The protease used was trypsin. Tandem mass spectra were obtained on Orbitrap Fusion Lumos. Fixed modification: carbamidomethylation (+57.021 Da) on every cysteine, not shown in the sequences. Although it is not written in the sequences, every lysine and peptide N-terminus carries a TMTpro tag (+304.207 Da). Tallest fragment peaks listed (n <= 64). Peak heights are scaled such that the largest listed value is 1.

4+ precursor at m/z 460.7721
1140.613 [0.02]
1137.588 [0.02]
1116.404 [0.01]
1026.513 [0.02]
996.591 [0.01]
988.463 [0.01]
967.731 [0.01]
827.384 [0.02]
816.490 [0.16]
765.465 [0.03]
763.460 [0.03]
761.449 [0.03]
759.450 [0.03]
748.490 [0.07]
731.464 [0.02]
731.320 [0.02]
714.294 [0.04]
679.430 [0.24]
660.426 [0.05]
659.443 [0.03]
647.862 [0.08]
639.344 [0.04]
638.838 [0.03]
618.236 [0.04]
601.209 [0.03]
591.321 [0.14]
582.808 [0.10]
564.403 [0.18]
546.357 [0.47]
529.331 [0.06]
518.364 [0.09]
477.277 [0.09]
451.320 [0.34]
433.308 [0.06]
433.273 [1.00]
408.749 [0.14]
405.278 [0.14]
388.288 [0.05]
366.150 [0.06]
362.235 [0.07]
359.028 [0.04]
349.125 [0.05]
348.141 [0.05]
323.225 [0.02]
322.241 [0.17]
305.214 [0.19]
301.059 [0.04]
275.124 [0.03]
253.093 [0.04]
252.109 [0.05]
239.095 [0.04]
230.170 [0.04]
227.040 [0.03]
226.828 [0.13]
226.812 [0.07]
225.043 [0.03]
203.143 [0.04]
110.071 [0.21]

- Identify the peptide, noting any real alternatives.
  1. QLLNNHHDLK 99%

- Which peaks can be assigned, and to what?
  immonium H	110.07
internal NH	252.11
internal HD	253.09
internal HH	275.12
tag ion	305.21
internal NNH	366.15
a1	405.28
y4²⁺	408.75
b1	433.27
y1-H2O	433.31
y1	451.32
y5²⁺	477.28
a2	518.36
b2-NH3	529.33
b2	546.36
y2	564.40
y7-NH3²⁺	582.81
y7²⁺	591.32
b8²⁺	638.84
y8-NH3²⁺	639.34
y8²⁺	647.86
b3	659.44
y3	679.43
y4	816.49

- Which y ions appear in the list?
  y1, y2, y3, y4, y5, y7 and y8.